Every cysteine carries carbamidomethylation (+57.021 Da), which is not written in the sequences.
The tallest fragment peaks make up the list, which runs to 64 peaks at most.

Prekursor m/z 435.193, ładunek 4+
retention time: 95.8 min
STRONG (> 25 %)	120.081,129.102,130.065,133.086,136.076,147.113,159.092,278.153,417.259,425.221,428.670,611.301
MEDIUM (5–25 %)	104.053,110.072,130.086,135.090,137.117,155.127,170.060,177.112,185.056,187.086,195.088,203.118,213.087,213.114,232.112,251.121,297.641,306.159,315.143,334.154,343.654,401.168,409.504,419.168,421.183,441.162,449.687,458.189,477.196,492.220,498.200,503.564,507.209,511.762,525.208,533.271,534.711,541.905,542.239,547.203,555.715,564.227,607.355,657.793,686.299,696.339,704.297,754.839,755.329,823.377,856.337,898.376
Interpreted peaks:
147.113,y1 +K
278.153,y2 +M
425.221,y3 +F
213.114,y3^2
611.301,y4 +W
823.377,y6 +PN(deam)
657.793,y10^2
754.839,y12^2 +GH
503.564,y12^3
541.905,y13^3 +D
458.189,b8^2
564.227,b10^2 +PN(deam)
129.102,y1-H2O
130.086,y1-NH3
297.641,y4-NH3^2
498.200,b9-NH3^2
555.715,b10-NH3^2
195.088,int(GH)
213.087,int(DP)
306.159,int(WF-CO)
334.154,int(WF)
492.220,int(YRGD)
104.053,imm(M)
110.072,imm(H)
120.081,imm(F)
136.076,imm(Y)
159.092,imm(W)
542.239,y13^3+i
ID: NDGHYRGDPN(deam)WFMK (prob. 98%)
Formula: C77H104N22O23S; Bond coverage: 8 of 13; Order not shown by the fragments: G3-H4, Y5-D8, P9-N10

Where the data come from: The sample under study is from Homo sapiens. The sample: material: FFPE prostate tissue; extract: whole cell protein extract; method: super-SILAC spike-in, SAX fractionation, Q Exactive. enzyme=trypsin. Fragmentation used: HCD.